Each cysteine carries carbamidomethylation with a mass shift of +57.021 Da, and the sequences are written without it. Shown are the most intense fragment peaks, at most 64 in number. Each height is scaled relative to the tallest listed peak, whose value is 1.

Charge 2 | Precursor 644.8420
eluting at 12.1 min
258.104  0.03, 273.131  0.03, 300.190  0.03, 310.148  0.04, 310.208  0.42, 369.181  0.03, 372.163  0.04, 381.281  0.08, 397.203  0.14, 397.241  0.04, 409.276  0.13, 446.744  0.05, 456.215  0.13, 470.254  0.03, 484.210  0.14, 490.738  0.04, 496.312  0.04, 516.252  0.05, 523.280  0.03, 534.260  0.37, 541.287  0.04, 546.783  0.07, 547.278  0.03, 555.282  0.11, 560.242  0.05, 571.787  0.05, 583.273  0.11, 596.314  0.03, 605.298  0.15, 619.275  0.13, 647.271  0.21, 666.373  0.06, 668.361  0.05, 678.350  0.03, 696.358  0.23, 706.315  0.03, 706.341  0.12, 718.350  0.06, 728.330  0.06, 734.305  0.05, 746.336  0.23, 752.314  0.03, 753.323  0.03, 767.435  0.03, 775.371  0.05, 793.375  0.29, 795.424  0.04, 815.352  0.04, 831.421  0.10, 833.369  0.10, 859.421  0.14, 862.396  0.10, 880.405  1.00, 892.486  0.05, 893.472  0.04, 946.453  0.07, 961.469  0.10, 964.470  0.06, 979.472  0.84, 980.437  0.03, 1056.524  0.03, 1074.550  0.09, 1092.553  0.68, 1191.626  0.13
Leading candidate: PVIVSSTAHYSK, probability 99%
Molecular formula: C58H93N15O18
Calculated monoisotopic mass: 1287.6823 Da
Precursor mass error: -10.0 ppm
Matched intensity: 66%
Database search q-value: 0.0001
Neutral mass: 1287.669 Da
Termini: one end was not made by the enzyme
Residues whose order the peaks leave open: Y10-S11
Fragment annotation:
880.405,y8
979.472,y9
1092.553,y10
310.208,b3
534.260,y4
793.375,y7
605.298,y5
397.203,y3
1191.626,y11
409.276,b4
706.341,y6
961.469,y9-H2O
862.396,y8-H2O
1074.550,y10-H2O
381.281,a4
546.783,y10²⁺
666.373,b7-H2O
446.744,b9²⁺
892.486,b9
775.371,y7-H2O
516.252,y4-H2O
571.787,b11²⁺
372.163,int AHY
310.148,int TAH
496.312,b5
596.314,y11²⁺
300.190,int IVS

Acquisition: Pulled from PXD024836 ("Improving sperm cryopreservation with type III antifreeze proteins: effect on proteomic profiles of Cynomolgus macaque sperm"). Conditions of this sample: organism: Macaca fascicularis; material: sperm. Digest: trypsin. The data come from timsTOF Pro.